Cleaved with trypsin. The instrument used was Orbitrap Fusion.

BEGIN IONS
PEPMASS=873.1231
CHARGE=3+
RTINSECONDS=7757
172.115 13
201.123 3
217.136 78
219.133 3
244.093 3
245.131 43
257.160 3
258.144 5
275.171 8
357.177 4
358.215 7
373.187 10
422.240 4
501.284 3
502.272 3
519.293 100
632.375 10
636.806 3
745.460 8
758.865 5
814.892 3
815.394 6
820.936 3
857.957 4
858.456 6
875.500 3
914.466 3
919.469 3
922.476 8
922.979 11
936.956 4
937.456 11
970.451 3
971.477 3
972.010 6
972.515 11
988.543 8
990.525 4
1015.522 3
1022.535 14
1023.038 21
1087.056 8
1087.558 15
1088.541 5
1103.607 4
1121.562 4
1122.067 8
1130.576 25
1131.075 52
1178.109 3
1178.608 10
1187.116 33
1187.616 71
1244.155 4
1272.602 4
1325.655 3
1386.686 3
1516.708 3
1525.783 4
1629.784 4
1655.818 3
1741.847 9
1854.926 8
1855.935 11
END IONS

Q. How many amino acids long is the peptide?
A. It has 22 residues.

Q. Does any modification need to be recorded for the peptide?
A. None to report.

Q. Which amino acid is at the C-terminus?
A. Residue: lysine (K).

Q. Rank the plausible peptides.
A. MILSETVEQREEALNELIPFQK 0.99

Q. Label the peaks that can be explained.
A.
* 201.123 = internal LS
* 217.136 = a2
* 244.093 = internal NE
* 245.131 = b2
* 257.160 = y2-H2O
* 258.144 = y2-NH3
* 275.171 = y2
* 357.177 = internal VEQ
* 358.215 = b3
* 373.187 = internal PFQ
* 422.240 = y3
* 501.284 = y4-H2O
* 519.293 = y4
* 632.375 = y5
* 745.460 = y6
* 758.865 = b13^2+
* 857.957 = y14^2+
* 858.456 = y14^2+ iso1
* 922.476 = y15^2+
* 922.979 = y15^2+ iso1
* 936.956 = b16^2+
* 972.010 = y16^2+
* 972.515 = y16^2+ iso1
* 988.543 = y8
* 1022.535 = y17^2+
* 1023.038 = y17^2+ iso1
* 1087.056 = y18^2+
* 1087.558 = y18^2+ iso1
* 1121.562 = y19-H2O^2+
* 1122.067 = y19-NH3^2+
* 1130.576 = y19^2+
* 1131.075 = y19^2+ iso1
* 1178.109 = y20-H2O^2+
* 1178.608 = y20-NH3^2+
* 1187.116 = y20^2+
* 1187.616 = b10
* 1516.708 = b13